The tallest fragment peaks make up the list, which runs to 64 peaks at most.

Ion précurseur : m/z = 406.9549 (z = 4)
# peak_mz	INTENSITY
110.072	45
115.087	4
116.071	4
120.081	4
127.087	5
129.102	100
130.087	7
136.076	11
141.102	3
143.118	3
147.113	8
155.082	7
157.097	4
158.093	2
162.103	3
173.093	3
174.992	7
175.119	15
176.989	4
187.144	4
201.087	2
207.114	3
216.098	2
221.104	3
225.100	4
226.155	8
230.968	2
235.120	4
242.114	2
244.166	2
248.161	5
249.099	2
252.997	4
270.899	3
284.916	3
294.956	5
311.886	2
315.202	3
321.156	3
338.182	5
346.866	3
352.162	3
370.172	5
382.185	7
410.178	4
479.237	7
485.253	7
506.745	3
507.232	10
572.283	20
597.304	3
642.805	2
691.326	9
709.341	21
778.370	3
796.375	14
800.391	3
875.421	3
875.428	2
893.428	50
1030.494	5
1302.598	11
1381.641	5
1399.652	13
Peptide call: PKPGSQHPSHSFYR
Estimated confidence: 98%
Mods: none; Elemental formula: C73H105N23O20; Calculated monoisotopic mass: 1623.7906 Da; Error: -0.1 ppm; Cleavages seen: 10 of 13; Precursor neutral mass: 1623.790 Da
Marked peaks: y7 at 893.428, imm. H at 110.072, y5 at 709.341, y4 at 572.283, y1 at 175.119, y6 at 796.375, y12 at 1399.652, imm. Y at 136.076, y11 at 1302.598, y8-NH3²⁺ at 507.232, y5-H2O at 691.326, b2 at 226.155, PG internal at 155.082, y3 at 485.253, PGSQ internal at 370.172, y2 at 338.182, y8 at 1030.494, PG-CO internal at 127.087, y12-H2O at 1381.641, imm. F at 120.081, HP internal at 235.120, GSQH internal at 410.178, SH internal at 225.100, y7-H2O at 875.421, y6-H2O at 778.370, y2-NH3 at 321.156, y8-H2O²⁺ at 506.745, SQ internal at 216.098, y1-NH3 at 158.093, PGS internal at 242.114

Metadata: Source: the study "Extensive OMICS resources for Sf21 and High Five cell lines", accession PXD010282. The study covers Spodoptera frugiperda and Trichoplusia ni. The sample: strain: Sf21; material: cells; extract: tryptic peptides, high pH reversed-phase prefractionated; method: MaxQuant Andromeda peak list, HCD FTMS. For digestion, trypsin was used. The software merged each recognised isotope cluster into one peak at charge 1.